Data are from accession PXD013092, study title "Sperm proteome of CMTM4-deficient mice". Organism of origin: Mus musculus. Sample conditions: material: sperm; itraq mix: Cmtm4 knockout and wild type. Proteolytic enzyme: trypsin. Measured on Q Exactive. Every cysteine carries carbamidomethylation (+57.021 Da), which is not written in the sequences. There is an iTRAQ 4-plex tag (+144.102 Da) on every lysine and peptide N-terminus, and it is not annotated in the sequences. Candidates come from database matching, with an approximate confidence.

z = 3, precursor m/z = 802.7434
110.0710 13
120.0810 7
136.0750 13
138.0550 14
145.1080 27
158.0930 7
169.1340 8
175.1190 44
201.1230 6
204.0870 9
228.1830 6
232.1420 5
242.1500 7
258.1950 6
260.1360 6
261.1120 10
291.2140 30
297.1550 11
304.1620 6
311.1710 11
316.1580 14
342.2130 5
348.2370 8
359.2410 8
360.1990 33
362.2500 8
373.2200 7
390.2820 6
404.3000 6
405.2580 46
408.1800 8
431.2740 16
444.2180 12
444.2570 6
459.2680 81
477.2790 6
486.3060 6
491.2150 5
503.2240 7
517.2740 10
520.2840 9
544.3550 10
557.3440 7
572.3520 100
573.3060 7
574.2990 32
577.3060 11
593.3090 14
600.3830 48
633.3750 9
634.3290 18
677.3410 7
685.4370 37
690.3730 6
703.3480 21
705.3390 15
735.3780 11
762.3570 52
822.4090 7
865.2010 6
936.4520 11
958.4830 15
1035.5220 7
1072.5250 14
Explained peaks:
291.2140  y1
348.2370  y2
405.2580  y3
520.2840  y4
577.3060  y5
634.3290  y6
735.3780  y7
822.4090  y8
936.4520  y9
1035.5220  y10
258.1950  b1
517.2740  b4
574.2990  b5
705.3390  b6
762.3570  b7
958.4830  b9
1072.5250  b10
677.3410  a6
311.1710  PVN internal
145.1080  whole tag
Match: LSGDGMGPVNISVVNSTGGN(deam)GGK 99%
Mods: deamidation on N20; Theoretical neutral mass: 2405.2100 Da; Precursor mass error: -0.7 ppm; Organism: Mus musculus; Observed mass: 2405.208 Da